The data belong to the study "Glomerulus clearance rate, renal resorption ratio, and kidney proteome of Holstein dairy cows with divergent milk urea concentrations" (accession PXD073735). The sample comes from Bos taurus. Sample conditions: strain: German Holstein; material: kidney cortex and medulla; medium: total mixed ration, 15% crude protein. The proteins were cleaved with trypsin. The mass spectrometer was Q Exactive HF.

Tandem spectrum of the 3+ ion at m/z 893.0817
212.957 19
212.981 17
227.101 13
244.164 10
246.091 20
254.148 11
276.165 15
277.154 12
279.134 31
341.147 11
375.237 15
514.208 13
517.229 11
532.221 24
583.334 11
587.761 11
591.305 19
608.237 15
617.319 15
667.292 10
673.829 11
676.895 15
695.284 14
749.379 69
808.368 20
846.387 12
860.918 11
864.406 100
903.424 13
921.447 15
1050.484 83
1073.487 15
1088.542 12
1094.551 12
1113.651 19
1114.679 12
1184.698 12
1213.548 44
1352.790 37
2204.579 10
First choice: LSSDEIYLVDSGGQYWDGTTDVTR (prob. 0.90)
Mods: none
Chemical formula: C116H173N29O44
Calculated mass: 2676.2191 Da
Precursor mass error: +1.5 ppm
Intensity explained: 57%
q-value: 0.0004
Source protein: Xaa-Pro aminopeptidase 2 (XPNPEP2, E1B735)
Residues: 440-463
Organism: Bos taurus
Precursor neutral mass: 2676.223 Da
Residues whose order the peaks leave open: L1-E5, I6-Y7, V9-Q14, G18-T19, T20-D21, T23-R24
What each peak is: 276.165 is y2, 277.154 is IY internal, 375.237 is y3, 514.208 is b5-H2O, 517.229 is y9-NH3^2+, 532.221 is b5, 591.305 is y5, 749.379 is y7, 808.368 is b7, 846.387 is y8-H2O, 864.406 is y8, 903.424 is b8-H2O, 921.447 is b8, 1050.484 is y9, 1073.487 is y19^2+, 1213.548 is y10